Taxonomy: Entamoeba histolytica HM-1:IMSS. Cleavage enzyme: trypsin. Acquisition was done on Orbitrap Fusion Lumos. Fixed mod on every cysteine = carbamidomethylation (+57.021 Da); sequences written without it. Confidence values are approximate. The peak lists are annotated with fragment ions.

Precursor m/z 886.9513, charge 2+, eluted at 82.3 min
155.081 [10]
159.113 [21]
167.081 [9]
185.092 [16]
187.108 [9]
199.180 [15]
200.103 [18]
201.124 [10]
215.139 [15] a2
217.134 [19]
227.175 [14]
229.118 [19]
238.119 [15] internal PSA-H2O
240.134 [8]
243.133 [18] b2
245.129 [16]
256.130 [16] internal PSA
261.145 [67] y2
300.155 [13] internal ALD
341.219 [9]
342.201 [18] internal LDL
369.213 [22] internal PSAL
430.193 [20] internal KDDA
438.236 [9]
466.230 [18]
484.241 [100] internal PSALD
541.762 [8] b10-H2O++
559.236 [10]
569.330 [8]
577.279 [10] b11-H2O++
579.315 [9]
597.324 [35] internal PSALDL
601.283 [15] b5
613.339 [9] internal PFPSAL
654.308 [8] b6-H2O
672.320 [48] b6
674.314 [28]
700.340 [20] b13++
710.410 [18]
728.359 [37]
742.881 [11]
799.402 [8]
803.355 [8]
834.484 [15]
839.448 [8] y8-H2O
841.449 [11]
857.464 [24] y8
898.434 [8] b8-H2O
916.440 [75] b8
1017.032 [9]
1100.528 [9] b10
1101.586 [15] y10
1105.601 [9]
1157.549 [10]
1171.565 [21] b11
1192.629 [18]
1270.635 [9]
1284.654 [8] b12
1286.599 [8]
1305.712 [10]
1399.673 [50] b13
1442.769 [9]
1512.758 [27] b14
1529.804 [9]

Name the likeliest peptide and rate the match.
{"IEKDDAPFPSALDLIE": "high"}
Likely interfering peptide: GAAAGEGLGNAFLSHISGVDGIYQVVR (3+), giving 200.103 (b3), 834.484 (y7), 1105.601 (y10), 1192.629 (y11), 1305.712 (y12), 1442.769 (y13), 1529.804 (y14)